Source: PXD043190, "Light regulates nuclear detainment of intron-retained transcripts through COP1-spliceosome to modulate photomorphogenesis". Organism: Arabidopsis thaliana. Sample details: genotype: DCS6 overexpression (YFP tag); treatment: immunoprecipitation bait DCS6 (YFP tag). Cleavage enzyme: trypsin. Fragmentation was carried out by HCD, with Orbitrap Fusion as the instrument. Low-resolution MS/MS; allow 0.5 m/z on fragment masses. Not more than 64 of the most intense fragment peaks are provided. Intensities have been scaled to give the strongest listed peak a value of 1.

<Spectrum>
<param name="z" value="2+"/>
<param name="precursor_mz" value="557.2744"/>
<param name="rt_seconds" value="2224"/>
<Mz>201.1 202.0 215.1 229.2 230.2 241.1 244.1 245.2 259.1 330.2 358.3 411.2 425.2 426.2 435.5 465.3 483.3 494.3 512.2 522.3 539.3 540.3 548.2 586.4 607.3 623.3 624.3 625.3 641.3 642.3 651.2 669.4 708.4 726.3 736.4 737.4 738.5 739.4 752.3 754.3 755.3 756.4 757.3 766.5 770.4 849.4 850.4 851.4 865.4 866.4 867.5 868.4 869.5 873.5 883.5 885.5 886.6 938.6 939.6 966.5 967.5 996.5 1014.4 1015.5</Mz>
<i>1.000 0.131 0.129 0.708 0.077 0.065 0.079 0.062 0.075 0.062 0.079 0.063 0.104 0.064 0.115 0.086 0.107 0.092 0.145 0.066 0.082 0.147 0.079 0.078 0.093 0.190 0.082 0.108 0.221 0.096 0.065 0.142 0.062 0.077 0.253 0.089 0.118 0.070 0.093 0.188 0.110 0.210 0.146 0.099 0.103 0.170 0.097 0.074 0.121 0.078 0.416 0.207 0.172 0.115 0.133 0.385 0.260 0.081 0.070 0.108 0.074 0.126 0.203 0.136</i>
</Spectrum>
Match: VEESGEHTIL
Chance of being right: 99%
Formula: C47H76N12O19 | Theoretical neutral mass: 1112.5350 Da | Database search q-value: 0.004 | Measured neutral mass: 1112.534 Da | Cleavage: one end was not made by the enzyme | Residues the ladder does not order: G5-E6, H7-T8
Annotation: 201.1 -> a2, 229.2 -> b2, 245.2 -> y2, 330.2 -> a3, 358.3 -> b3, 465.3 -> y4-H2O, 483.3 -> y4, 548.2 -> p-H2O^2+, 669.4 -> y6, 756.4 -> y7, 867.5 -> y8-H2O, 868.4 -> y8-H2O 13C, 885.5 -> y8, 886.6 -> y8 13C, 996.5 -> y9-H2O, 1014.4 -> y9, 1015.5 -> y9 13C